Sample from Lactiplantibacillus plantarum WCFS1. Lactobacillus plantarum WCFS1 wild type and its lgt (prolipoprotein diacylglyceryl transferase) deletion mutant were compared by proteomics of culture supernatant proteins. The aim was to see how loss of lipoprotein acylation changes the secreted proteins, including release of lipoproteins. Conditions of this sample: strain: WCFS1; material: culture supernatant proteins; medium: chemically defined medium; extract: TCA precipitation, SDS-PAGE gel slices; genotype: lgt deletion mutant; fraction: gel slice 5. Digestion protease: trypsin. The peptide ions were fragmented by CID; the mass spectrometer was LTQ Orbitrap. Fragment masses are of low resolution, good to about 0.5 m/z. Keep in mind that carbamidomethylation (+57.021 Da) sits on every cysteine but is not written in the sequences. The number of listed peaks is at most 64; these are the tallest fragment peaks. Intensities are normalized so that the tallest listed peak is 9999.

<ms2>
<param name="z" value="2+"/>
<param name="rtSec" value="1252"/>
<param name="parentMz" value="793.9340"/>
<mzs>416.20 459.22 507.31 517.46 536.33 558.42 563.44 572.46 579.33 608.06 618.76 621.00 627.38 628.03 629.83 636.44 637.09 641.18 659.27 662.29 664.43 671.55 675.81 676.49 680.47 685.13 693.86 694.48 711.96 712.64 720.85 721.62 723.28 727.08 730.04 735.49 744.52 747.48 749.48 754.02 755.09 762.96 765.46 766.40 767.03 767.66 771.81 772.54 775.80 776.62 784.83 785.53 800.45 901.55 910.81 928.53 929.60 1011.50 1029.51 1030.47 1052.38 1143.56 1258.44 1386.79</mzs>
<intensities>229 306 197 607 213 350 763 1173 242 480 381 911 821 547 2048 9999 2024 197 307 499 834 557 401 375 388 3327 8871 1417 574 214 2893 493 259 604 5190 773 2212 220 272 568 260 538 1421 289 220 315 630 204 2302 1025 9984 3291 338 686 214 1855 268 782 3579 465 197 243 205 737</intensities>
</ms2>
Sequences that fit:
* VTN[+0.9840]GGKTYTFTLRK: 95%
Formula: C71H115N19O22
Backbone bonds with an ion: 11 of 13
Source protein: Oligopeptide ABC transporter, substrate binding protein (oppA, F9UN51)
Position in protein: 87-100
Protein's organism: Lactiplantibacillus plantarum
Precursor neutral mass: 1585.853 Da
Order taken from the database: L12-R13
Fragment matches:
416.20  y3
517.46  y4
664.43  y5
765.46  y6
928.53  y7
1029.51  y8
579.33  y9++
636.44  y11++
1386.79  y12
693.86  y12++
744.52  y13++
558.42  b6
659.27  b7
720.85  b13++
747.48  y6-H2O
1011.50  y8-H2O
627.38  y11-H2O++
1143.56  a11
784.83  parent-H2O++
766.40  y6 M+1
929.60  y7 M+1
1030.47  y8 M+1